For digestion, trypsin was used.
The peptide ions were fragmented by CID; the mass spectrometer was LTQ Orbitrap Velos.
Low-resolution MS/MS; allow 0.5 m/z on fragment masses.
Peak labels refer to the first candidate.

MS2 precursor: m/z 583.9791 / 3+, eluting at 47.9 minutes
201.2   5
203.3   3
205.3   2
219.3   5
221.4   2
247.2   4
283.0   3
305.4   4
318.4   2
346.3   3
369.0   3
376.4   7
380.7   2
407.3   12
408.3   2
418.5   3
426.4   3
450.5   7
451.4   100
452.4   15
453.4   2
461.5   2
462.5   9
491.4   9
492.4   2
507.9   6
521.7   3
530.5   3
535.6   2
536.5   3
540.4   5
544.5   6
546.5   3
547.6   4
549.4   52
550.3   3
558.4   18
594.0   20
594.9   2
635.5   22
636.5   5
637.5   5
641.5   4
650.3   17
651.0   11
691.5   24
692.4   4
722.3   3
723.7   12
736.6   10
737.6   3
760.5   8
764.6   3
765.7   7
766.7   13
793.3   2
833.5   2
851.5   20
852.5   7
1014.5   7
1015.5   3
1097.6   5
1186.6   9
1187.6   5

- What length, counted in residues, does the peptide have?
  Length: 10 residues.

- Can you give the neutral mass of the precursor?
  1748.915 Da, the result of (m/z minus 1.00728) times 3.

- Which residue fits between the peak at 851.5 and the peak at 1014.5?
  Subtraction gives 163.0, which matches the residue mass of tyrosine (Y) (163.1).

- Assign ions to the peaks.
  451.4 is y1 +K(+304.21), 635.5 is y3 +AL, 318.4 is y3(2+), 736.6 is y4 +T, 450.5 is y5(2+) +Y, 530.5 is y6(2+) +C(+57.02), 376.4 is b1 +(+304.21)-A, 491.4 is b2 +D, 691.5 is b4 +AE, 851.5 is b5 +C(+57.02), 426.4 is b5(2+), 1014.5 is b6 +Y, 507.9 is b6(2+), 558.4 is b7(2+) +T, 1186.6 is b8 +A, 594.0 is b8(2+), 650.3 is b9(2+) +L, 546.5 is y2-H2O, 544.5 is b3-H2O, 833.5 is b5-H2O, 1097.6 is b7-H2O, 549.4 is b7-H2O(2+), 452.4 is y1 isotope, 492.4 is b2 isotope, 636.5 is y3 isotope, 692.4 is b4 isotope, 737.6 is y4 isotope, 852.5 is b5 isotope, 1015.5 is b6 isotope, 1187.6 is b8 isotope

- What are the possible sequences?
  {"(+304.21)-ADAEC(+57.02)YTALK(+304.21)": "firm"}

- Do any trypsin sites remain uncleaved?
  Missed cleavages: none.

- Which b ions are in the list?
  b1, b2, b4, b5, b6, b7, b8 and b9.